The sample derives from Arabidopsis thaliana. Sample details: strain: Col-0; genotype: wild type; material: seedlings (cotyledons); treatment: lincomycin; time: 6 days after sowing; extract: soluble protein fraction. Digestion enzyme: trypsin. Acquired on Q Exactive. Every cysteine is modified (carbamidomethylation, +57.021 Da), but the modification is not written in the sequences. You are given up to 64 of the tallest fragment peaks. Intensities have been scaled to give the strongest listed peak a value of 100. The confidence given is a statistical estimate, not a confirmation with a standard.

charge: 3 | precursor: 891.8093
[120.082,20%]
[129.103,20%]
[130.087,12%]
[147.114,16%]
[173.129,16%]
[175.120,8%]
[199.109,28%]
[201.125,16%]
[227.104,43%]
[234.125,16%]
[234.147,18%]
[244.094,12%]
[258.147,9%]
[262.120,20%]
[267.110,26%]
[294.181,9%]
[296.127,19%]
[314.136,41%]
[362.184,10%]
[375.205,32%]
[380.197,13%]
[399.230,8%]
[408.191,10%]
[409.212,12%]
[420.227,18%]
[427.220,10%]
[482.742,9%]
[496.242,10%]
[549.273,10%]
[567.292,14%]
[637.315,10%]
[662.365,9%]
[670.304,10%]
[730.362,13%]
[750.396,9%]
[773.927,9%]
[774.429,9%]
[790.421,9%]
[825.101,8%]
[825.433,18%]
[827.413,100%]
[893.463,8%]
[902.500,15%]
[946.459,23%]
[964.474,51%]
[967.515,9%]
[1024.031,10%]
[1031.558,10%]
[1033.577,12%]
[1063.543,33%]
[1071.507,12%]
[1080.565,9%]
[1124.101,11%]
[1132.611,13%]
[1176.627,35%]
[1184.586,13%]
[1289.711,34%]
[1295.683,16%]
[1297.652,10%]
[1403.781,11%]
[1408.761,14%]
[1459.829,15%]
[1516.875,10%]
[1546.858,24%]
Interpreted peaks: y1 +K = 147.114; y2 +S = 234.147; y3 +W = 420.227; y4 +F = 567.292; y5 +Y = 730.362; y6 +P = 827.413; y7 +H = 964.474; y7++ = 482.742; y8 +V = 1063.543; y9 +L = 1176.627; y10 +I = 1289.711; y12 +GI = 1459.829; y13 +S = 1546.858; y13++ = 773.927; y16++ +SGI = 902.500; y20++ = 1124.101; y22+++ +PE = 825.101; b2 +LS = 201.125; b4 +PE = 427.220; y1-H2O = 129.103; y1-NH3 = 130.087; y7-H2O = 946.459; b4-H2O = 409.212; b5-H2O = 496.242; a2 = 173.129; int(PE-CO) = 199.109; int(PE) = 227.104; int(NE) = 244.094; int(SGI) = 258.147; int(SPE-H2O) = 296.127; int(SPE) = 314.136; int(PESLNE) = 670.304; imm. F = 120.082; y13++ isotope = 774.429; y22+++ isotope = 825.433
Best match: LSPESLNESGISGIILVHPYFWSK
Probability correct: 99%
Formula: C125H189N29O36; Explained intensity: 68%; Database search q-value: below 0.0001